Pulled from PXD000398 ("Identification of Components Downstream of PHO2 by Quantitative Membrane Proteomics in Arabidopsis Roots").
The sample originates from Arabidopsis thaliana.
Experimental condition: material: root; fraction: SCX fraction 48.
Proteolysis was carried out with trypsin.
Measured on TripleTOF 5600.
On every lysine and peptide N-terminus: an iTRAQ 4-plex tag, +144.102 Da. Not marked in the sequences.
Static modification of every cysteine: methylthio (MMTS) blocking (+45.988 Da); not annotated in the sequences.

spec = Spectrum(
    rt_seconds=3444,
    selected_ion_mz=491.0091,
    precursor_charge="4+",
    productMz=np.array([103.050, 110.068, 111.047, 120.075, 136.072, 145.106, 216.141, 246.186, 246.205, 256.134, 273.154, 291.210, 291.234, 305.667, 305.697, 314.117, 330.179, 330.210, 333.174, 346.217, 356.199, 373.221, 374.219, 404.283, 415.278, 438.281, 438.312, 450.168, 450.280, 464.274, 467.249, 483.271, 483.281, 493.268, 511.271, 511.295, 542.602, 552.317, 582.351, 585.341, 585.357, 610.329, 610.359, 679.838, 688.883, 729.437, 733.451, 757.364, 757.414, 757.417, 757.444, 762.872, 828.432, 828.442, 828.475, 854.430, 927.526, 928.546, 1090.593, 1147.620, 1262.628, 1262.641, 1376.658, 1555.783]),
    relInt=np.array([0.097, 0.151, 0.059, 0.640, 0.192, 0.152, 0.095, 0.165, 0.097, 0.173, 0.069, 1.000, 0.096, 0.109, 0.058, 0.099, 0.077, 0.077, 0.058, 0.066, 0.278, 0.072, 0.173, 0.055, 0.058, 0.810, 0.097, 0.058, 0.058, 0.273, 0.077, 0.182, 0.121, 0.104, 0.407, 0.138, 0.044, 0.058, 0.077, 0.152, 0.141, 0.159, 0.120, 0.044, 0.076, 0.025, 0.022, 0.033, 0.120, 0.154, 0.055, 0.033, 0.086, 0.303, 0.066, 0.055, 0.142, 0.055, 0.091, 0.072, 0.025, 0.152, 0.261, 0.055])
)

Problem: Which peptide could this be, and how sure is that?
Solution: AGTHVFAVYGDNFFK 0.99

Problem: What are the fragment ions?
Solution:
291.21	y(1) +K
438.28	y(2) +F
585.36	y(3) +F
374.22	b(3) +AGT
511.27	b(4) +H
757.41	b(6) +VF
828.44	b(7) +A
927.53	b(8) +V
1090.59	b(9) +Y
1147.62	b(10) +G
1262.63	b(11) +D
1376.66	b(12) +N
854.43	y(6)-NH3
356.20	b(3)-H2O
493.27	b(4)-H2O
679.84	b(12)-H2O++
346.22	a(3)
483.28	a(4)
110.07	imm(H)

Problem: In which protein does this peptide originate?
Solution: Chaperone protein dnaJ 16 (ATJ16, Q8VXV4), residues 262 to 276; the same sequence is also encoded elsewhere (other genes: 1).

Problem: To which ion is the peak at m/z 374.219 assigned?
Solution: The identity of the m/z 374.219 peak is b(3): the first 3 residues (AGT), charge 1+.